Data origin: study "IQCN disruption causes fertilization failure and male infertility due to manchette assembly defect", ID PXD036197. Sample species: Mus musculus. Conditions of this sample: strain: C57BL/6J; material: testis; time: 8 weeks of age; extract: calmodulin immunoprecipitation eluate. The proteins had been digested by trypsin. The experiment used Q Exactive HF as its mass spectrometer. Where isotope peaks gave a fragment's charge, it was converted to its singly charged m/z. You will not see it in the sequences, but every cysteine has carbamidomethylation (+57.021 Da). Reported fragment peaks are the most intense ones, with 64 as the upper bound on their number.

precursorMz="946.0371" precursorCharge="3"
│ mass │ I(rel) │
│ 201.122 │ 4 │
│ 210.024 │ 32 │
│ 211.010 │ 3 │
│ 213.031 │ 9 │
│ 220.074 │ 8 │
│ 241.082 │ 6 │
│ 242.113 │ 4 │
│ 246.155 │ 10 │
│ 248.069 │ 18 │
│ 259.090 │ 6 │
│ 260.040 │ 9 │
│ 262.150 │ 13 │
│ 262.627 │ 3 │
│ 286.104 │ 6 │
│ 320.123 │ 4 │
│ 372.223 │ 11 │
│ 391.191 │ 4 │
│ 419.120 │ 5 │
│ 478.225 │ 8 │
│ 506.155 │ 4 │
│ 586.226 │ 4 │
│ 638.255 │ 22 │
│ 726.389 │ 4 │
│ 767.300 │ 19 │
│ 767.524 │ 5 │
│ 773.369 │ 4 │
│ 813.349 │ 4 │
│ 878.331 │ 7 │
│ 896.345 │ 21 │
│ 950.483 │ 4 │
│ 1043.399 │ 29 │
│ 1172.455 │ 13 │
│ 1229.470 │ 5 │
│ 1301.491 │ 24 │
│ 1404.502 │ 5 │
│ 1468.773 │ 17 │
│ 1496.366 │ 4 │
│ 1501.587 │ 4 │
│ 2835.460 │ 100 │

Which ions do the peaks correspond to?
262.150 is y2, 391.191 is y3, 478.225 is y4, 638.255 is y5, 767.300 is y6, 896.345 is y7, 1043.399 is y8, 1172.455 is y9, 1301.491 is y10, 1501.587 is y12, 248.069 is b2, 506.155 is b4, 878.331 is y7-H2O, 1404.502 is b13-H2O, 220.074 is a2, 201.122 is internal SL, 241.082 is internal EE-H2O, 259.090 is internal EE, 419.120 is internal CEE

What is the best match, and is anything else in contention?
SCEEMTSAHSSQSLEEFEECSESR
Reliability: 0.99

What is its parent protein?
Acrosomal protein KIAA1210 (Kiaa1210, E9Q0C6), residues 621 to 644.

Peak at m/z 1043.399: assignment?
The peak at m/z 1043.399 is assigned to y8, which represents the last 8 residues (FEECSESR), charge 1+.

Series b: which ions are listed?
b2 and b4.